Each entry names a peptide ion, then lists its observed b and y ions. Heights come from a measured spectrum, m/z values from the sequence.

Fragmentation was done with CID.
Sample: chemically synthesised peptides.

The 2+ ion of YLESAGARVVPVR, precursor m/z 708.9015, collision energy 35
274.187=1.9 (y2)
277.155=5.1 (b2)
363.243=2.6 (y6^2+)
371.240=21.9 (y3)
406.197=4.2 (b3)
424.717=1.1 (b8^2+)
427.272=4.4 (y8^2+)
462.791=4.5 (y9^2+)
470.309=11.2 (y4)
474.251=2.0 (b9^2+)
493.229=3.2 (b4)
506.307=100.0 (y10^2+)
564.266=2.7 (b5)
569.377=15.5 (y5)
570.828=10.1 (y11^2+)
572.311=5.5 (b11^2+)
621.288=5.5 (b6)
627.370=4.8 (y12^2+)
692.325=18.6 (b7)
796.515=0.5 (y7)
848.426=9.6 (b8)
853.537=2.4 (y8)
947.495=6.3 (b9)
1011.606=2.0 (y10)
1046.563=35.9 (b10)
1143.616=2.7 (b11)
1242.684=51.6 (b12)

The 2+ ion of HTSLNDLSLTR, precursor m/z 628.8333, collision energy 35
175.119=0.1 (y1)
239.114=25.7 (b2)
276.167=1.8 (y2)
277.140=0.2 (b5^2+)
295.187=0.1 (y5^2+)
326.146=1.0 (b3)
334.654=0.1 (b6^2+)
389.251=2.7 (y3)
391.196=0.1 (b7^2+)
409.722=0.2 (y7^2+)
434.712=0.2 (b8^2+)
439.230=2.3 (b4)
466.264=0.7 (y8^2+)
476.283=8.8 (y4)
491.254=0.2 (b9^2+)
509.780=0.3 (y9^2+)
541.777=0.6 (b10^2+)
553.273=3.2 (b5)
560.304=4.2 (y10^2+)
589.367=60.4 (y5)
668.300=21.9 (b6)
704.394=7.0 (y6)
781.384=3.5 (b7)
818.437=18.1 (y7)
868.416=2.1 (b8)
931.521=16.3 (y8)
981.500=2.2 (b9)
1018.553=100.0 (y9)
1082.548=2.8 (b10)
1119.600=39.7 (y10)

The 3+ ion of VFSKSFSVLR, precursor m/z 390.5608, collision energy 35
144.605=0.1 (y2^2+)
175.119=1.4 (y1)
194.139=0.4 (y3^2+)
231.639=0.1 (b4^2+)
237.655=0.8 (y4^2+)
247.144=10.4 (b2)
275.155=0.1 (b5^2+)
288.203=4.4 (y2)
311.190=0.1 (y5^2+)
334.176=0.2 (b3)
387.271=0.1 (y3)
418.753=1.8 (y7^2+)
462.269=100.0 (y8^2+)
462.271=100.0 (b4)
474.303=3.7 (y4)
498.282=0.1 (b9^2+)
535.803=73.8 (y9^2+)
549.303=0.2 (b5)
621.372=0.9 (y5)
696.372=0.5 (b6)
708.404=4.8 (y6)
783.404=0.6 (b7)
836.499=0.1 (y7)
882.472=0.1 (b8)
923.531=0.1 (y8)

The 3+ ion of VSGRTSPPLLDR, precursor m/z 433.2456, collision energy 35
175.119=7.0 (y1)
187.108=6.4 (b2)
200.619=0.6 (b4^2+)
202.119=0.8 (y3^2+)
244.129=0.3 (b3)
251.143=0.4 (b5^2+)
290.146=6.3 (y2)
294.659=5.5 (b6^2+)
307.187=7.5 (y5^2+)
343.185=28.6 (b7^2+)
355.713=84.7 (y6^2+)
391.711=28.2 (b8^2+)
399.229=3.6 (y7^2+)
400.230=3.3 (b4)
403.230=24.5 (y3)
448.253=18.0 (b9^2+)
501.278=2.0 (b5)
504.795=3.7 (b10^2+)
516.314=18.4 (y4)
527.804=3.9 (y9^2+)
556.315=40.0 (y10^2+)
562.309=9.5 (b11^2+)
588.310=40.0 (b6)
599.831=100.0 (y11^2+)
613.367=48.4 (y5)
685.363=0.9 (b7)
710.420=7.0 (y6)
782.416=0.2 (b8)
797.452=0.5 (y7)
895.500=0.6 (b9)
898.499=0.1 (y8)

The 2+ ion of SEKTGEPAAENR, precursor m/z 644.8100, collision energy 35
217.082=0.5 (b2)
289.162=14.1 (y2)
329.169=6.8 (y6^2+)
345.177=11.0 (b3)
365.174=2.9 (b7^2+)
393.691=0.6 (y7^2+)
418.204=9.6 (y3)
422.201=4.9 (y8^2+)
446.225=17.2 (b4)
489.242=10.6 (y4)
503.246=9.2 (b5)
536.773=60.7 (y10^2+)
557.754=22.6 (b11^2+)
560.279=11.8 (y5)
601.294=16.7 (y11^2+)
632.289=55.2 (b6)
657.331=100.0 (y6)
729.341=2.2 (b7)
786.374=14.6 (y7)
800.378=6.1 (b8)
843.396=42.3 (y8)
871.416=4.0 (b9)
944.443=61.8 (y9)
1000.458=13.2 (b10)
1072.538=5.2 (y10)
1114.501=10.1 (b11)
1201.581=0.4 (y11)

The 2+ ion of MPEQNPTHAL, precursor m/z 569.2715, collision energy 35
203.139=2.0 (y2)
229.101=1.7 (b2)
340.198=6.4 (y3)
358.143=6.1 (b3)
390.704=0.4 (y7^2+)
441.246=1.5 (y4)
455.225=2.1 (y8^2+)
468.206=22.0 (b8^2+)
486.202=5.6 (b4)
503.724=100.0 (b9^2+)
503.751=100.0 (y9^2+)
538.298=26.2 (y5)
600.245=9.4 (b5)
652.341=10.2 (y6)
697.297=0.4 (b6)
780.400=7.0 (y7)
798.345=6.9 (b7)
909.442=6.4 (y8)
935.404=4.5 (b8)
1006.441=7.4 (b9)
1006.495=7.4 (y9)

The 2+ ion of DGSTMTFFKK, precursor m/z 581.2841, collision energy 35
173.056=1.0 (b2)
260.088=10.0 (b3)
275.208=9.4 (y2)
361.135=6.9 (b4)
401.220=8.8 (y6^2+)
422.276=18.5 (y3)
451.744=27.0 (y7^2+)
492.176=13.8 (b5)
495.260=40.2 (y8^2+)
508.231=10.2 (b9^2+)
523.771=100.0 (y9^2+)
569.345=30.8 (y4)
593.224=2.1 (b6)
670.392=43.1 (y5)
740.292=10.3 (b7)
801.433=36.0 (y6)
887.360=7.0 (b8)
902.480=29.2 (y7)
989.512=4.8 (y8)
1015.455=20.3 (b9)
1046.534=0.9 (y9)

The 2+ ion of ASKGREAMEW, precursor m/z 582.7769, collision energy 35
205.097=15.3 (y1)
287.171=1.5 (b3)
315.172=1.6 (b6^2+)
334.140=7.5 (y2)
344.193=1.5 (b4)
350.690=2.3 (b7^2+)
411.184=1.3 (y6^2+)
416.211=6.1 (b8^2+)
465.180=5.1 (y3)
480.732=100.0 (b9^2+)
500.294=5.8 (b5)
503.742=43.7 (y8^2+)
536.217=5.4 (y4)
547.258=22.5 (y9^2+)
629.337=8.3 (b6)
665.260=0.5 (y5)
700.374=15.9 (b7)
821.361=2.1 (y6)
831.414=44.7 (b8)
878.383=29.6 (y7)
960.457=38.6 (b9)
1006.477=3.7 (y8)
1093.510=0.1 (y9)

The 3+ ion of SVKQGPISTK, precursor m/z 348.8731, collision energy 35
147.113=1.0 (y1)
168.100=0.1 (y3^2+)
187.108=9.8 (b2)
222.134=0.3 (b4^2+)
248.160=0.4 (y2)
250.645=1.1 (b5^2+)
273.168=4.9 (y5^2+)
299.171=3.2 (b6^2+)
301.679=2.1 (y6^2+)
315.203=0.6 (b3)
335.193=10.1 (y3)
355.713=0.8 (b7^2+)
365.708=1.0 (y7^2+)
399.229=0.4 (b8^2+)
429.756=100.0 (y8^2+)
443.261=1.2 (b4)
448.277=4.2 (y4)
449.753=1.4 (b9^2+)
479.290=2.9 (y9^2+)
500.283=1.7 (b5)
545.329=1.2 (y5)
597.336=0.2 (b6)
602.351=0.5 (y6)
710.420=0.1 (b7)
730.409=0.8 (y7)
797.452=0.1 (b8)

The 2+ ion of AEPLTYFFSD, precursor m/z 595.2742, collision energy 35
201.087=0.7 (b2)
221.077=2.1 (y2)
298.140=1.3 (b3)
368.145=8.4 (y3)
411.224=2.9 (b4)
512.271=14.7 (b5)
515.214=100.0 (y4)
675.335=97.2 (b6)
678.277=20.2 (y5)
779.325=8.2 (y6)
822.403=6.8 (b7)
892.409=0.4 (y7)
969.472=3.1 (b8)
989.461=1.5 (y8)
1056.504=2.0 (b9)

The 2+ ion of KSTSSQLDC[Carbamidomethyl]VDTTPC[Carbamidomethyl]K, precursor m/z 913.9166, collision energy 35
307.143=8.9 (y2)
317.182=1.8 (b3)
404.196=84.8 (y3)
404.214=84.8 (b4)
424.211=3.6 (b8^2+)
490.712=3.3 (y8^2+)
491.246=2.3 (b5)
504.227=1.6 (b9^2+)
505.244=18.0 (y4)
548.226=2.2 (y9^2+)
606.292=64.4 (y5)
611.274=6.1 (b11^2+)
619.305=8.9 (b6)
661.798=4.6 (b12^2+)
712.313=8.3 (y12^2+)
712.322=8.3 (b13^2+)
721.319=27.7 (y6)
732.389=14.2 (b7)
760.849=2.9 (b14^2+)
806.353=10.7 (y14^2+)
820.387=2.7 (y7)
840.864=7.8 (b15^2+)
847.416=71.5 (b8)
849.869=8.3 (y15^2+)
980.418=43.6 (y8)
1007.446=6.2 (b9)
1095.445=31.7 (y9)
1106.515=24.0 (b10)
1208.529=29.8 (y10)
1221.542=100.0 (b11)
1322.589=10.1 (b12)
1423.619=67.7 (y12)
1423.637=67.7 (b13)
1510.651=11.3 (y13)
1611.699=3.8 (y14)
1680.720=21.8 (b15)
1698.731=5.7 (y15)

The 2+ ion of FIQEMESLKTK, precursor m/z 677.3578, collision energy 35
248.160=20.5 (y2)
261.160=20.5 (b2)
353.211=0.5 (y6^2+)
376.255=10.9 (y3)
389.218=23.6 (b3)
418.731=4.5 (y7^2+)
489.340=10.9 (y4)
518.261=21.5 (b4)
547.282=78.5 (y9^2+)
553.781=0.3 (b9^2+)
576.372=47.2 (y5)
603.824=33.5 (y10^2+)
604.305=33.5 (b10^2+)
649.301=13.6 (b5)
705.414=31.7 (y6)
778.344=11.1 (b6)
836.455=70.8 (y7)
865.376=6.4 (b7)
965.497=100.0 (y8)
978.460=11.9 (b8)
1093.556=89.8 (y9)
1106.555=6.0 (b9)
1207.603=30.3 (b10)

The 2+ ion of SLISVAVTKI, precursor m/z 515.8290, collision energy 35
201.123=17.5 (b2)
260.197=2.6 (y2)
314.207=28.6 (b3)
359.229=3.8 (y7^2+)
361.245=4.4 (y3)
401.239=5.7 (b4)
415.771=18.3 (y8^2+)
450.282=100.0 (b9^2+)
460.313=4.4 (y4)
472.313=3.7 (y9^2+)
500.308=11.9 (b5)
531.350=7.3 (y5)
571.345=10.8 (b6)
630.419=2.5 (y6)
670.413=8.9 (b7)
717.451=35.4 (y7)
771.461=8.7 (b8)
830.535=12.9 (y8)
899.556=24.2 (b9)
943.619=0.1 (y9)

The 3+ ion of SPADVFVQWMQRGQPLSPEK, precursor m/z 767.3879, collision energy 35
256.129=2.3 (b3)
276.155=0.2 (y2)
287.166=0.1 (y5^2+)
335.692=0.4 (y6^2+)
371.156=7.1 (b4)
373.208=4.9 (y3)
428.232=0.2 (y8^2+)
460.240=3.7 (y4)
470.225=8.1 (b5)
506.283=4.8 (y9^2+)
570.312=5.4 (y10^2+)
573.324=0.7 (y5)
617.293=4.2 (b6)
635.832=8.0 (y11^2+)
670.377=17.8 (y6)
716.361=4.6 (b7)
723.353=6.5 (b12^2+)
728.872=17.3 (y12^2+)
751.864=1.3 (b13^2+)
792.901=14.1 (y13^2+)
798.436=1.3 (y7)
815.893=16.2 (b14^2+)
842.435=35.6 (y14^2+)
844.420=3.8 (b8)
855.457=3.4 (y8)
864.420=1.2 (b15^2+)
915.970=100.0 (y15^2+)
920.962=3.7 (b16^2+)
964.478=4.9 (b17^2+)
965.504=39.1 (y16^2+)
1011.558=0.3 (y9)
1023.017=45.8 (y17^2+)
1030.499=2.9 (b9)
1058.536=45.1 (y18^2+)
1077.526=1.1 (b19^2+)
1107.062=1.7 (y19^2+)
1139.617=0.3 (y10)
1161.540=3.6 (b10)
1270.657=0.2 (y11)
1289.598=1.0 (b11)
1445.699=0.1 (b12)
1456.737=0.1 (y12)
1502.721=0.1 (b13)
1584.795=0.1 (y13)
1630.779=0.7 (b14)